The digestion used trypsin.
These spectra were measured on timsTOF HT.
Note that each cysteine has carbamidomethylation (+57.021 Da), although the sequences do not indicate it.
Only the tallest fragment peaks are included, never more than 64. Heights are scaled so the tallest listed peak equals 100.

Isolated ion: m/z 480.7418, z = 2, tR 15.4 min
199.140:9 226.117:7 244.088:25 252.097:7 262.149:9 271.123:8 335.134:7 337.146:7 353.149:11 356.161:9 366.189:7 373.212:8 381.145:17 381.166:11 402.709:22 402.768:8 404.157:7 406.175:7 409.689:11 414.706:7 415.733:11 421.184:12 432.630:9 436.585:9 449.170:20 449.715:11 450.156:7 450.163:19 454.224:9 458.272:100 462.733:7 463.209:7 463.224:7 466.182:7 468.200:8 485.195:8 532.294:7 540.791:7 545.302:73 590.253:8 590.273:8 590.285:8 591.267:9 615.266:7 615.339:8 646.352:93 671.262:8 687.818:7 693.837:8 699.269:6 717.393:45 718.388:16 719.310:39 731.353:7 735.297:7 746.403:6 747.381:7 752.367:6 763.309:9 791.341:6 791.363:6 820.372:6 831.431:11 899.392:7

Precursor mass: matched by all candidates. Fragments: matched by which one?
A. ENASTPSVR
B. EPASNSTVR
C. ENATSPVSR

Pick C, ENATSPVSR. b and y ions with a match: 4 for A, 1 for B and 6 for C.

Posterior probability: 99%
Peak assignments:
mz,ion
262.15,y2
458.27,y4
485.20,b5-H2O
545.30,y5
646.35,y6
717.39,y7
831.43,y8